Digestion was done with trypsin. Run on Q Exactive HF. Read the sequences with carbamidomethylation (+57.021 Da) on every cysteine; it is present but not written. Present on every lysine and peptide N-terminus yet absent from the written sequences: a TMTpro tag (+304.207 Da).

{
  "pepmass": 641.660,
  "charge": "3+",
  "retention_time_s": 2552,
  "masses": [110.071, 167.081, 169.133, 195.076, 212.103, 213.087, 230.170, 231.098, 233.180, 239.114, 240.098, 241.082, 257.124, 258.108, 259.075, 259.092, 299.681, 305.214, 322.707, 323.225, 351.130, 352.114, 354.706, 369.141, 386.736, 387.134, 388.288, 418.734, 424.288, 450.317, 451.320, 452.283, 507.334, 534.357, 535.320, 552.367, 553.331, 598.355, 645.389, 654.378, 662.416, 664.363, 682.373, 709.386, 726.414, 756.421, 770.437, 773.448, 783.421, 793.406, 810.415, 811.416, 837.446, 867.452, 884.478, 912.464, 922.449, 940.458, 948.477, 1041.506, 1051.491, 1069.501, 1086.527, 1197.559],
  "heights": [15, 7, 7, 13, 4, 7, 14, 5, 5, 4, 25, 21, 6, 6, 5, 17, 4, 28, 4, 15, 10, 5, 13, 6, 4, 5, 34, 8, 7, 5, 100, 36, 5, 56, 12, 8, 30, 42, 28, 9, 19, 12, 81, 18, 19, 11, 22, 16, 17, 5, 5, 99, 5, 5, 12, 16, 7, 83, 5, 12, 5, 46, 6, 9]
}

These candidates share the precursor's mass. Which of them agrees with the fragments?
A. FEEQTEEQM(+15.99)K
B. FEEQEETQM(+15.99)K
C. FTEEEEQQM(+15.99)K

C fits best.

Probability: 99%
What each peak is: 213.09 int(TE-H2O) | 231.10 int(TE) | 240.10 int(EQ-H2O) | 241.08 int(EE-H2O) | 257.12 int(QQ) | 258.11 int(EQ) | 259.09 int(EE) | 299.68 y2++ | 305.21 whole tag | 424.29 a1+ | 451.32 y1+ | 452.28 b1+ | 534.36 y2-CH4SO+ | 535.32 b2-H2O+ | 553.33 b2+ | 598.36 y2+ | 654.38 a3+ | 662.42 y3-CH4SO+ | 664.36 b3-H2O+ | 682.37 b3+ | 709.39 y3-NH3+ | 726.41 y3+ | 783.42 a4+ | 793.41 b4-H2O+ | 811.42 b4+ | 837.45 y4-NH3+ | 912.46 a5+ | 922.45 b5-H2O+ | 940.46 b5+ | 1041.51 a6+ | 1051.49 b6-H2O+ | 1069.50 b6+ | 1197.56 b7+